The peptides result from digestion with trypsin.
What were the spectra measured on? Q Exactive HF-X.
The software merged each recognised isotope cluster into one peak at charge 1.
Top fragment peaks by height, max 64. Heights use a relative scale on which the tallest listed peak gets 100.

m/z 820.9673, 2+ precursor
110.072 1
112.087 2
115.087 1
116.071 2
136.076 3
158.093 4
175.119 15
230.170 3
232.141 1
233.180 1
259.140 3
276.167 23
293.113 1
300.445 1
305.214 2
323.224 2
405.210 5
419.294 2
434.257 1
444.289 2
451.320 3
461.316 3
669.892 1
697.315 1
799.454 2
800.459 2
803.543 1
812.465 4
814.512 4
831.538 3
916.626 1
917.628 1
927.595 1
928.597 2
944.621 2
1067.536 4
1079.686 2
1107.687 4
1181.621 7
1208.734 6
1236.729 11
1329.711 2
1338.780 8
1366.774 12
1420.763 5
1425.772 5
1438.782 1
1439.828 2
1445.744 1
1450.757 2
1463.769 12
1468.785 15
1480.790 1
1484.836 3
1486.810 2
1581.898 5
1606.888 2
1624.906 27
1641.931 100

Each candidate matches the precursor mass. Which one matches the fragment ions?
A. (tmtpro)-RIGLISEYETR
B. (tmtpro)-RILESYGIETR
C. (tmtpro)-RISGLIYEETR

Answer: C
b and y ion matches: 8 for A, 6 for B and 10 for C.

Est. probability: 0.99
Peak labels: 175.119 -> y1 +R | 276.167 -> y2 +T | 405.210 -> y3 +E | 697.315 -> y5 +YE | 1067.536 -> y9 | 461.316 -> b1 +(tmtpro)-R | 831.538 -> b5 | 944.621 -> b6 +I | 1107.687 -> b7 +Y | 1236.729 -> b8 +E | 158.093 -> y1-NH3 | 259.140 -> y2-NH3 | 814.512 -> b5-NH3 | 927.595 -> b6-NH3 | 803.543 -> a5 | 916.626 -> a6 | 1079.686 -> a7 | 1208.734 -> a8 | 112.087 -> Imm-R-NH3 | 136.076 -> Imm-Y | 305.214 -> cleaved tag | 928.597 -> b6-NH3 isotope